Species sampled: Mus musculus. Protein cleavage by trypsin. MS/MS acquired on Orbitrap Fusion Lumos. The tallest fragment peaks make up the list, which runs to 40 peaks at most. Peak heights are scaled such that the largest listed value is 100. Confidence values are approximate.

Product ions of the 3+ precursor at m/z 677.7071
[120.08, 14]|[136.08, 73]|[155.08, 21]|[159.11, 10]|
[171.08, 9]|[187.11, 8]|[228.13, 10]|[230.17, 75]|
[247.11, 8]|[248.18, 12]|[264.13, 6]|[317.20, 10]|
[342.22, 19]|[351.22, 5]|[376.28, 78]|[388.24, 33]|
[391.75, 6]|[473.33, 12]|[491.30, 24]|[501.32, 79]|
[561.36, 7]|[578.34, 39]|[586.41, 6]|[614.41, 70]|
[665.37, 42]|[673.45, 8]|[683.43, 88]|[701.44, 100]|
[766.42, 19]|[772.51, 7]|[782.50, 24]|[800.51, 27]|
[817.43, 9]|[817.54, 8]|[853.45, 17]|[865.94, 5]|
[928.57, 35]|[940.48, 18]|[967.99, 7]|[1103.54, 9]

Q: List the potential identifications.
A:
1. (+229.16)-SALLSVQYSSTSSDK(+229.16), probability 99%

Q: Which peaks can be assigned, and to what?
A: b5 (701.44), b5-H2O (683.43), b3 (501.32), y1 (376.28), whole tag (230.17), imm Y (136.08), b4 (614.41), y4 (665.37), y3 (578.34), b7 (928.57), b2 (388.24), b6 (800.51), b6-H2O (782.50), y2 (491.30), y5 (766.42), y7 (940.48), y6 (853.45), a3 (473.33), int SV-CO (159.11), b1 (317.20), int VQ (228.13), y8 (1103.54), int SV (187.11), a5 (673.45), a6 (772.51), a4 (586.41)

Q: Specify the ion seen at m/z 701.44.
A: You are looking at b5 at m/z 701.44, which corresponds to the first 5 residues (SALLS), charge 1+.

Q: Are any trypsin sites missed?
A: No site was missed.

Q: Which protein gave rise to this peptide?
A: Hepatic and glial cell adhesion molecule (Hepacam, Q640R3), residues 50 to 64.

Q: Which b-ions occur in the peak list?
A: b1, b2, b3, b4, b5, b6 and b7.